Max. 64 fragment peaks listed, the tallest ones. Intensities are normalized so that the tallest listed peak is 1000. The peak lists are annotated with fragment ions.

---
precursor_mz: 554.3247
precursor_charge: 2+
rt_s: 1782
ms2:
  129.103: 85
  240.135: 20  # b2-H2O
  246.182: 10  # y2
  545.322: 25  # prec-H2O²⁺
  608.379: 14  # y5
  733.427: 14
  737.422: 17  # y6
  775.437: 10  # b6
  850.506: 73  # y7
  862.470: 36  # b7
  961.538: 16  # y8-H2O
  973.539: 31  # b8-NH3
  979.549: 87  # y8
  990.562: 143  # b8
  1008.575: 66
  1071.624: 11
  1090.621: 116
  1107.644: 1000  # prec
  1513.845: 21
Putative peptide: KELEKFSKV
Conf.: firm
PTMs: none; Molecular formula: C51H86N12O15; Precursor mass error: +1.2 ppm; Share of listed intensity explained: 83%; Bond coverage: 7 of 8; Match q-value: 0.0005

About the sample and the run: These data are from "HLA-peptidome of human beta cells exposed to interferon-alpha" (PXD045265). Organism(s): Homo sapiens. Experimental condition: strain: ECN90 beta-cell line; material: pancreatic beta cells; treatment: interferon-alpha; fraction: odd HPLC fractions pool. No digest: the peptides were measured without adding a protease. Instrument = Q Exactive HF.